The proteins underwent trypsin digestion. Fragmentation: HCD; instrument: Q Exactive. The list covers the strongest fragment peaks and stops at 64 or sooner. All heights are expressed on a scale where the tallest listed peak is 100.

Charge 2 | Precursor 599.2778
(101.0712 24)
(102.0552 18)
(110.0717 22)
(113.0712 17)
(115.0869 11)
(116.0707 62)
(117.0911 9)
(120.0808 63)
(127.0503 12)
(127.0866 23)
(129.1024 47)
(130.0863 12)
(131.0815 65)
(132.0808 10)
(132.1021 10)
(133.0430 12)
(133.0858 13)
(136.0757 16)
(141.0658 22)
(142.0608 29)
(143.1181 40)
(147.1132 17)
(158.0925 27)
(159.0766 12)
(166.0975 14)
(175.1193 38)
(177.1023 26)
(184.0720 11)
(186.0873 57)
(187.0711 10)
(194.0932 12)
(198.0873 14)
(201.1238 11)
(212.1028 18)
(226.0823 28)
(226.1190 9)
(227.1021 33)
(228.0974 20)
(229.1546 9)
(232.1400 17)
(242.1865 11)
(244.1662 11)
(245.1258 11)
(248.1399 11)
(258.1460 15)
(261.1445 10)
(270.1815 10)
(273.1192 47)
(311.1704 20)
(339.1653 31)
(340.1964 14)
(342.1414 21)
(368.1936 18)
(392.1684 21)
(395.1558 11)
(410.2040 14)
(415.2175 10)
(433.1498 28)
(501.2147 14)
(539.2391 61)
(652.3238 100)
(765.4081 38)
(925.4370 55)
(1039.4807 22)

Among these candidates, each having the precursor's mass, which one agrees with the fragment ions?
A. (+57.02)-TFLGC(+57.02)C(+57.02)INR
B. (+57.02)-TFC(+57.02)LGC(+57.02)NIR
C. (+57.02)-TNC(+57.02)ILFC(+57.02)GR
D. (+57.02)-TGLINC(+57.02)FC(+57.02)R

Pick C, (+57.02)-TNC(+57.02)ILFC(+57.02)GR.

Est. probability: 85%
Fragment matches: {"120.0808": "F immonium", "131.0815": "a1", "133.0430": "C(cam) immonium", "158.0925": "y1-NH3", "159.0766": "b1", "175.1193": "y1", "232.1400": "y2", "245.1258": "a2", "273.1192": "b2", "392.1684": "y3", "433.1498": "b3", "539.2391": "y4", "652.3238": "y5", "765.4081": "y6", "925.4370": "y7", "1039.4807": "y8"}